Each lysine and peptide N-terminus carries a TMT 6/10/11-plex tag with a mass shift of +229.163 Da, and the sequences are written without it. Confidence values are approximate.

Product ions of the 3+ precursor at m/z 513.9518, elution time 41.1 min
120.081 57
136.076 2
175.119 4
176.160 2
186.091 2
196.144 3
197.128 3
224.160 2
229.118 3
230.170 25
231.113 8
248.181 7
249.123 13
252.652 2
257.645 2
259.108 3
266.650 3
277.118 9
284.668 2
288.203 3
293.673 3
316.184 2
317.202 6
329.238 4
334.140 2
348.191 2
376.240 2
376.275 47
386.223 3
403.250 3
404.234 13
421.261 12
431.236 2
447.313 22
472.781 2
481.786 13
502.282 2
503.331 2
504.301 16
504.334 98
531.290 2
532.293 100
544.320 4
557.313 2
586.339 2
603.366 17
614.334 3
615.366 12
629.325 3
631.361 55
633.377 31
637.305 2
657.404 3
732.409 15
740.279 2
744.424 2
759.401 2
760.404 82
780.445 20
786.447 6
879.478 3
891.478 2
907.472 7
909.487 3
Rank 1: SSQVEFEGAK (confidence 99%)
Mods: only the fixed ones
Chemical formula: C62[13C]8H112N14[15N]2O22
Calculated monoisotopic mass: 1538.8346 Da
Error: -0.7 ppm
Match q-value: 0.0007
Protein's organism: Drosophila melanogaster
Observed mass: 1538.834 Da
Residues the ladder does not order: none
Marked peaks:
120.081 57 imm F
136.076 2 ?
175.119 4 ?
176.160 2 ?
186.091 2 ?
196.144 3 ?
197.128 3 ?
224.160 2 y2^2
229.118 3 internal VE
230.170 25 intact tag
231.113 8 ?
248.181 7 ?
249.123 13 internal EF-28
252.652 2 ?
257.645 2 ?
259.108 3 internal EF-18
266.650 3 ?
277.118 9 internal EF
284.668 2 ?
288.203 3 ?
293.673 3 ?
316.184 2 ?
317.202 6 b1
329.238 4 ?
334.140 2 internal FEG
348.191 2 ?
376.240 2 a2
376.275 47 y1
386.223 3 b2-18
403.250 3 ?
404.234 13 b2
421.261 12 ?
431.236 2 ?
447.313 22 y2
472.781 2 ?
481.786 13 ?
502.282 2 ?
503.331 2 ?
504.301 16 a3
504.334 98 y3
531.290 2 ?
532.293 100 b3
544.320 4 ?
557.313 2 ?
586.339 2 ?
603.366 17 a4
614.334 3 b4-17
615.366 12 y4-18
629.325 3 ?
631.361 55 b4
633.377 31 y4
637.305 2 ?
657.404 3 ?
732.409 15 a5
740.279 2 ?
744.424 2 ?
759.401 2 ?
760.404 82 b5
780.445 20 y5
786.447 6 ?
879.478 3 a6
891.478 2 y6-18
907.472 7 b6
909.487 3 y6

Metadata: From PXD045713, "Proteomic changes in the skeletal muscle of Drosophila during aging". Sample from Drosophila melanogaster. Experimental condition: run type: fraction series; strain: w1118; material: thorax (skeletal muscle), male; mixed conditions: age 1 week and 8 weeks; fraction: 7. Proteolysis: trypsin. Instrument and fragmentation method: Orbitrap Fusion, HCD.